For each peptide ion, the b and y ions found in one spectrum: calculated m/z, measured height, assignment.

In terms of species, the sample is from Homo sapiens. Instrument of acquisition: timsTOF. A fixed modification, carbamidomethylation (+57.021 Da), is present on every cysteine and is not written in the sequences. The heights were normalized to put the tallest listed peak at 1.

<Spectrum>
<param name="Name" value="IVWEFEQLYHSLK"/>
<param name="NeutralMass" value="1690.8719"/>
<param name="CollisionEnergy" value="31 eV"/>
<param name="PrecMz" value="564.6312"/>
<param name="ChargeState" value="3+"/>
<MZ>399.239 484.288 647.327 647.351 760.435 789.901 888.494 1164.605</MZ>
<intensity>0.71 0.82 1.00 0.76 0.11 0.62 0.74 0.52</intensity>
<annotation>"b3" "y4" "y10++" "y5" "y6" "y12++" "y7" "y9"</annotation>
</Spectrum>

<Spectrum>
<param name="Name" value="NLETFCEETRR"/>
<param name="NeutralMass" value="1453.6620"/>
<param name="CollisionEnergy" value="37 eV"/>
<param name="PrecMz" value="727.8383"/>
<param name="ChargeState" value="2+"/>
<MZ>228.134 357.177 432.268 458.225 561.310 605.293 690.353 765.324 850.384 997.452 1023.409 1098.500 1227.542 1280.558</MZ>
<intensity>0.93 0.58 0.39 0.53 0.44 1.00 0.34 0.56 0.51 0.36 0.50 0.25 0.49 0.32</intensity>
<annotation>"b2" "b3" "y3" "b4" "y4" "b5" "y5" "b6" "y6" "y7" "b8" "y8" "y9" "b10"</annotation>
</Spectrum>

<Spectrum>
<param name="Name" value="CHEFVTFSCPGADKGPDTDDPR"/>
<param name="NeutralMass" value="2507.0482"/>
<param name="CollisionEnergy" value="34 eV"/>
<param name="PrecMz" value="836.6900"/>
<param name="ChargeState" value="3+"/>
<MZ>272.172 427.139 670.807 815.353 872.374 967.931 1000.469 1118.949</MZ>
<intensity>0.77 0.51 0.58 0.56 0.53 1.00 0.31 0.60</intensity>
<annotation>"y2" "b3" "y13++" "y7" "y8" "y18++" "y9" "b20++"</annotation>
</Spectrum>

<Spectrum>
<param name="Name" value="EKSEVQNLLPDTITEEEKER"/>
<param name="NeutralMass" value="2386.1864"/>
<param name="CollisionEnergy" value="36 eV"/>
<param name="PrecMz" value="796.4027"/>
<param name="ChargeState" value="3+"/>
<MZ>345.177 561.299 673.825 690.342 701.346 730.367 815.389 819.384 907.960 920.432 928.473 1022.016 1033.516 1134.564 1346.643</MZ>
<intensity>1.00 0.44 0.84 0.36 0.61 0.61 0.58 0.60 0.43 0.70 0.69 0.47 0.48 0.33 0.33</intensity>
<annotation>"b3" "y4" "y11++" "y5" "b6" "y12++" "b7" "y6" "y15++" "y7" "b8" "y17++" "y8" "y9" "y11"</annotation>
</Spectrum>

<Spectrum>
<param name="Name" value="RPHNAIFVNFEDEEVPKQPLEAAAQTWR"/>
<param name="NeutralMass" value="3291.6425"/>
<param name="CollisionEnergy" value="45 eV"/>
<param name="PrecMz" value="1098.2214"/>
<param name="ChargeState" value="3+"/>
<MZ>254.161 720.855 748.404 803.416 849.897 899.431 1045.542 1142.595 1196.632</MZ>
<intensity>0.53 0.54 0.77 1.00 0.59 0.70 0.44 0.35 0.28</intensity>
<annotation>"b2" "b12++" "y13++" "y7" "b14++" "b15++" "y9" "y10" "b10"</annotation>
</Spectrum>

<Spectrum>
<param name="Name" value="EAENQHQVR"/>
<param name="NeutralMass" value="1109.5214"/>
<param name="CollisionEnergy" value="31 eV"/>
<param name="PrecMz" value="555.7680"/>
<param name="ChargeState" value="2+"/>
<MZ>274.187 330.130 402.246 539.305 572.231 667.363 709.290 781.406 837.349 910.449 981.486</MZ>
<intensity>0.94 0.76 0.63 0.61 0.51 0.64 0.66 0.20 1.00 0.46 0.20</intensity>
<annotation>"y2" "b3" "y3" "y4" "b5" "y5" "b6" "y6" "b7" "y7" "y8"</annotation>
</Spectrum>

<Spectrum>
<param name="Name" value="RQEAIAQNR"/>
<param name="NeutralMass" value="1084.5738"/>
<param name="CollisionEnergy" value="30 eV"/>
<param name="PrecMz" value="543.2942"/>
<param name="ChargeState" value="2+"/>
<MZ>285.167 289.162 414.210 485.247 488.258 598.331 601.342 669.368 672.379 797.426 801.421 911.469 929.480</MZ>
<intensity>0.52 0.35 0.56 0.43 0.56 1.00 0.35 0.86 0.57 0.45 0.43 0.48 0.75</intensity>
<annotation>"b2" "y2" "b3" "b4" "y4" "b5" "y5" "b6" "y6" "b7" "y7" "b8" "y8"</annotation>
</Spectrum>

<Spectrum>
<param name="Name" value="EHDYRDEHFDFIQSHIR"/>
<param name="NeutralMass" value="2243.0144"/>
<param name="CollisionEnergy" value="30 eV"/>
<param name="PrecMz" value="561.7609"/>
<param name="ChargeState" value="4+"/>
<MZ>267.109 320.680 425.262 450.756 508.270 512.294 541.718 581.804 640.353 650.333 672.766 701.300 746.300 753.437 802.842 816.327 900.505 945.370 1015.532 1082.429</MZ>
<intensity>0.42 0.53 0.90 0.51 0.85 0.47 0.65 0.64 0.77 0.47 0.47 0.59 0.57 0.55 0.31 0.40 0.16 0.60 1.00 0.25</intensity>
<annotation>"b2" "y5++" "y3" "y7++" "y8++" "y4" "b8++" "y9++" "y5" "y10++" "b10++" "b5" "b11++" "y6" "b12++" "b6" "y7" "b7" "y8" "b8"</annotation>
</Spectrum>

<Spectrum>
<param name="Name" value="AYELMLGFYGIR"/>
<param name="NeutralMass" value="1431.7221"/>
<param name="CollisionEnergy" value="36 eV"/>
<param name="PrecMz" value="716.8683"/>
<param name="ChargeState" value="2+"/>
<MZ>235.108 345.224 364.150 477.234 508.288 608.275 655.356 712.378 721.359 825.462 925.449 956.502 1069.586 1198.629</MZ>
<intensity>0.16 0.32 0.34 0.20 0.20 0.26 0.23 1.00 0.33 0.50 0.31 0.10 0.20 0.09</intensity>
<annotation>"b2" "y3" "b3" "b4" "y4" "b5" "y5" "y6" "b6" "y7" "b8" "y8" "y9" "y10"</annotation>
</Spectrum>

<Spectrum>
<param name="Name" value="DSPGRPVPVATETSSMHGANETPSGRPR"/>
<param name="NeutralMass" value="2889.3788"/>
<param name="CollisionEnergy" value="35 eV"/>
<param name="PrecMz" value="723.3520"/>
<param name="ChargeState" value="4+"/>
<MZ>272.172 335.193 403.711 428.273 450.238 453.246 488.764 507.260 539.288 571.289 572.326 603.809 610.294 639.819 654.333 669.379 705.339 709.363 748.855 770.427 792.371 842.895 905.484 907.416 957.940 976.521 993.458 1013.512 1060.987 1077.569 1091.519 1206.611 1481.723</MZ>
<intensity>0.34 0.41 0.44 0.44 0.43 0.42 0.38 0.33 0.46 1.00 0.31 0.31 0.13 0.68 0.35 0.42 0.21 0.45 0.38 0.23 0.51 0.36 0.26 0.22 0.51 0.43 0.63 0.20 0.21 0.04 0.51 0.23 0.09</intensity>
<annotation>"y2" "y6++" "b8++" "y3" "y8++" "b9++" "b10++" "y9++" "b11++" "y11++" "y5" "b12++" "b6" "y12++" "b13++" "y6" "y13++" "b7" "y14++" "y7" "y15++" "y16++" "b9" "y17++" "y18++" "b10" "y19++" "y9" "b21++" "b11" "y21++" "b12" "b15"</annotation>
</Spectrum>

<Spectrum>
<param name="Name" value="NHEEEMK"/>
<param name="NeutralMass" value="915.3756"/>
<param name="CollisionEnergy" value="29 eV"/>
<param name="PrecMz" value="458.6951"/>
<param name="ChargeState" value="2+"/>
<MZ>252.109 278.153 381.152 407.196 510.194 536.238 639.237 665.281 770.277 802.340</MZ>
<intensity>0.39 1.00 0.51 0.32 0.32 0.17 0.21 0.44 0.12 0.05</intensity>
<annotation>"b2" "y2" "b3" "y3" "b4" "y4" "b5" "y5" "b6" "y6"</annotation>
</Spectrum>

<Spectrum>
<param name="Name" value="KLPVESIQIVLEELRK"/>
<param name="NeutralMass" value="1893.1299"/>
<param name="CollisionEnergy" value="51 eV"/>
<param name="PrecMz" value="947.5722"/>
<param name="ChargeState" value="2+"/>
<MZ>545.341 674.383 767.466 886.536 999.620 1127.678 1456.837</MZ>
<intensity>0.43 0.88 0.86 0.59 0.24 1.00 0.63</intensity>
<annotation>"y4" "y5" "b7" "y7" "y8" "y9" "y12"</annotation>
</Spectrum>